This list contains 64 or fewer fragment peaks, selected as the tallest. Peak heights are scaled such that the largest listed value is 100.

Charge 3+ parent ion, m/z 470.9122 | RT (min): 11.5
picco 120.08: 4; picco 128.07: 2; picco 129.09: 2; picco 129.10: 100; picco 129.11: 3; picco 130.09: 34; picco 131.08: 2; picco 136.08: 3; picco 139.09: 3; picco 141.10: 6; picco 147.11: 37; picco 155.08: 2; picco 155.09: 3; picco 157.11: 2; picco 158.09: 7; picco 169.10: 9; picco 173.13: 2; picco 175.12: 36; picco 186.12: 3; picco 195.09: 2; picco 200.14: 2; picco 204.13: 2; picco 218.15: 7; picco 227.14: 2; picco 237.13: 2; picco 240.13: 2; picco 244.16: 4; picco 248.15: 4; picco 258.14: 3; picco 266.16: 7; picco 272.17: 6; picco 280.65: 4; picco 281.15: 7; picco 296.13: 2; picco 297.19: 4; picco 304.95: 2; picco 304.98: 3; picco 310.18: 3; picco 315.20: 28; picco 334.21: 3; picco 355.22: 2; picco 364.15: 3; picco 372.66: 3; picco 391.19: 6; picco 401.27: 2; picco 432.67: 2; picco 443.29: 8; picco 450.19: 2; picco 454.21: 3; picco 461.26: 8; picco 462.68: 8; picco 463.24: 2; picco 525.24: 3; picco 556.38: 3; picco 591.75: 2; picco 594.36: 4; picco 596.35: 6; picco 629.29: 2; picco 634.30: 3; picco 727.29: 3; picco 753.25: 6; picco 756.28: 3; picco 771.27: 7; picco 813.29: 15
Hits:
* HKGSDSDQLKPAK | 99%
Modifications: none | Chemical formula: C59H99N19O21 | Calculated mass: 1409.7263 Da | Precursor error: -8.2 ppm | Intensity explained: 52% | Bond coverage: 8 of 12 | Source protein: Electron transfer flavoprotein-ubiquinone oxidoreductase, mitochondrial (Etfdh, Q921G7) | Residues: 487-499 | Neutral mass: 1409.715 Da | Residues whose order the peaks leave open: H1-K2, G3-D5, S6-D7
Peak labels: 129.10 y1-H2O, 130.09 y1-NH3, 147.11 y1, 200.14 y2-H2O, 218.15 y2, 248.15 b2-H2O, 266.16 b2, 297.19 y3-H2O, 315.20 y3, 334.21 y6-NH3^2+, 364.15 b7^2+, 443.29 y4, 525.24 b5, 556.38 y5

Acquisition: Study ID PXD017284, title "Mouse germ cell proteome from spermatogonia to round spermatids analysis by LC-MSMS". The sample analysed here came from Mus musculus. Sample conditions: material: male germ cells; fraction: fraction 1. The protease here was trypsin. For these measurements the instrument was Q Exactive HF and fragmentation was done by HCD.